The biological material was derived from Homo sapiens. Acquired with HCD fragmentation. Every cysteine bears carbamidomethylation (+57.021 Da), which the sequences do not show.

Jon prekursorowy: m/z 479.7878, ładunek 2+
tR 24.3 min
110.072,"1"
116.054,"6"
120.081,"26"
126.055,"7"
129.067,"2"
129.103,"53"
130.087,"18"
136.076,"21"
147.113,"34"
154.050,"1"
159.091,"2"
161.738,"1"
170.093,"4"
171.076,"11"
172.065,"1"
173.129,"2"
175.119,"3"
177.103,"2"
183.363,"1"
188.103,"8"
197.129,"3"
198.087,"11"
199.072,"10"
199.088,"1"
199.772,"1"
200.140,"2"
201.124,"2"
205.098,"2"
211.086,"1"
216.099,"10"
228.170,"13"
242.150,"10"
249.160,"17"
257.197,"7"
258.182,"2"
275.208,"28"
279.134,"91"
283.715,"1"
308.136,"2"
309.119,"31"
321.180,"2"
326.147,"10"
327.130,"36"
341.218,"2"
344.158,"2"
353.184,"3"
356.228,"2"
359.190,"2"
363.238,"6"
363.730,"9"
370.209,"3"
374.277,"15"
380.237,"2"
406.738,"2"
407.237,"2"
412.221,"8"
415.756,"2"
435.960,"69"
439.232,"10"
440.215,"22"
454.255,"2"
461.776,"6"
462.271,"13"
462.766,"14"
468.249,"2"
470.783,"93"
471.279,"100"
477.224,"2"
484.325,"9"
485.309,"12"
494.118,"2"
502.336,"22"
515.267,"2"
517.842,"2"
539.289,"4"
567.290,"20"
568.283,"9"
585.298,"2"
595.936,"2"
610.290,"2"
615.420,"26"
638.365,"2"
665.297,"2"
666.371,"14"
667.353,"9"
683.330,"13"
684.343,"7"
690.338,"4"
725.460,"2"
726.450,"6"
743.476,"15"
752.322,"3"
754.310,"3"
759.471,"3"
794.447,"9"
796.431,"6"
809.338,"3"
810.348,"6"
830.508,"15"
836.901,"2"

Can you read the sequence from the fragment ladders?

Taking the precursor at m/z 479.7878 with its charge of 2+, we get a neutral mass of 957.561 Da.

y series, read from the C-terminus, starting from water plus a proton (19.018):
y1 147.113: +128.095 = K
y2 275.208: +128.095 = K
y3 374.277: +99.069 = V
y4 502.336: +128.059 = Q
y5 615.420: +113.084 = L/I
y6 743.476: +128.056 = Q
y7 830.508: +87.032 = S
From the end of the y ladder to the whole peptide (MH+): 128.06 = Q

With a proton (1.007) as the starting point, the b ladder from the N-terminus reads:
b2 216.099: +215.092 = a gap that could be N + T, or Q + S
b3 344.158: +128.059 = Q
b5 585.298: +241.140 = a gap that could be L/I + Q
From the final b ion to the whole peptide (MH+ minus water): 355.26 = a stretch that the mass alone does not identify

The peptide comes out as QSQLQVKK, calculated mass 957.561 Da. Note that the steps do not separate L from I.

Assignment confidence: confident, 99%
Labelled peaks:
- y1-H2O, 129.10
- y1-NH3, 130.09
- y1, 147.11
- a2, 188.10
- b2-H2O, 198.09
- b2-NH3, 199.07
- b2-H2O 13C, 199.09
- b2, 216.10
- internal-VK, 228.17
- internal-QL, 242.15
- y2-H2O, 257.20
- y2-NH3, 258.18
- y2, 275.21
- b3-H2O, 326.15
- b3-NH3, 327.13
- internal-LQV, 341.22
- b3, 344.16
- internal-QVK, 356.23
- y6-NH3++, 363.73
- internal-QLQ, 370.21
- y3, 374.28
- b7++, 406.74
- y7++, 415.76
- b4-H2O, 439.23
- b4-NH3, 440.22
- precursor-H2O++, 470.78
- precursor-NH3++, 471.28
- y4-H2O, 484.33
- y4-NH3, 485.31
- y4, 502.34
- b5-H2O, 567.29
- b5, 585.30
- y5, 615.42
- y6-NH3, 726.45
- y6, 743.48
- b7-H2O, 794.45
- y7, 830.51